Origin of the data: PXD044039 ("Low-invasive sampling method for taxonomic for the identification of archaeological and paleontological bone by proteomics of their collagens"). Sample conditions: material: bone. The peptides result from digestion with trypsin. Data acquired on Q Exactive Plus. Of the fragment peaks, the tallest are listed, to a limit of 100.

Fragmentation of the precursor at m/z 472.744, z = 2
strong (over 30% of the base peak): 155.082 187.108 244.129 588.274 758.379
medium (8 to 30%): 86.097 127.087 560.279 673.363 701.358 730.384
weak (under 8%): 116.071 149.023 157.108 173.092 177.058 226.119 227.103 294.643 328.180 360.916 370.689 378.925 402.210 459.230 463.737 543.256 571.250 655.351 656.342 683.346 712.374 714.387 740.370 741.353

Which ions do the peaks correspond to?
187.108,y2+ +PA
244.129,y3+ +G
402.210,b4+
459.230,b5+ +G
588.274,b6+ +E
294.643,b6++
701.358,b7+ +I
758.379,b8+ +G
226.119,y3-H2O+
571.250,b6-NH3+
683.346,b7-H2O+
740.370,b8-H2O+
741.353,b8-NH3+
370.689,b8-H2O++
560.279,a6+
673.363,a7+
730.384,a8+
463.737,parent-H2O++
127.087,int(GP-CO)
155.082,int(GP)
86.097,immonium L/I

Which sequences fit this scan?
RGSTGEIGPA (99%)